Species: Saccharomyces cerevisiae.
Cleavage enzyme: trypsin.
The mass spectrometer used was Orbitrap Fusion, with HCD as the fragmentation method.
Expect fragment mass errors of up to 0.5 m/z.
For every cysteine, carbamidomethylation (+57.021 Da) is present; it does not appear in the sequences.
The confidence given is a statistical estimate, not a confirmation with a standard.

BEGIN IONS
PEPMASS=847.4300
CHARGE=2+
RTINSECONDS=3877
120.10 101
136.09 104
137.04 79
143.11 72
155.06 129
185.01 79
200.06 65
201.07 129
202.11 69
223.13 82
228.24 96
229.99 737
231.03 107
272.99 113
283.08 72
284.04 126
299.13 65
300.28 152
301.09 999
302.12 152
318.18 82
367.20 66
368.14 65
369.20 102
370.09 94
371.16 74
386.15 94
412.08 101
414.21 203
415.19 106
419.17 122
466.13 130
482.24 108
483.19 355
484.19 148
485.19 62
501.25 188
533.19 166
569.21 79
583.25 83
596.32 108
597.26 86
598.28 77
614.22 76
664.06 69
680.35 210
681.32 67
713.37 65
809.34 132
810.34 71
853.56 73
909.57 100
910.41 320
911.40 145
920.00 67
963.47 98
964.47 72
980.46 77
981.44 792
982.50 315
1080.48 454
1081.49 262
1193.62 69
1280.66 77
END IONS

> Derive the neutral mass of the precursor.
Applying (m/z − 1.00728) × 2 yields 1692.845 Da.

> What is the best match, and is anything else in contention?
* NDALSLVATEFNTYK(+8.01) | very high, 99%

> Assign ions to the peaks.
301.09: b3, 981.44: y8, 229.99: b2, 1080.48: y9, 483.19: b5-H2O, 910.41: y7, 982.50: y8 isotope, 1081.49: y9 isotope, 680.35: y5, 414.21: b4, 501.25: b5, 533.19: y4, 911.40: y7 isotope, 809.34: y6, 155.06: y1, 284.04: b3-NH3, 419.17: y3, 272.99: a3, 596.32: b6-H2O, 482.24: y8-H2O²⁺, 136.09: imm. Y, 120.10: imm. F, 963.47: y8-H2O, 386.15: a4, 318.18: y2, 1280.66: y11, 614.22: b6, 283.08: b3-H2O, 810.34: y6 isotope, 1193.62: y10, 681.32: y5 isotope, 713.37: b7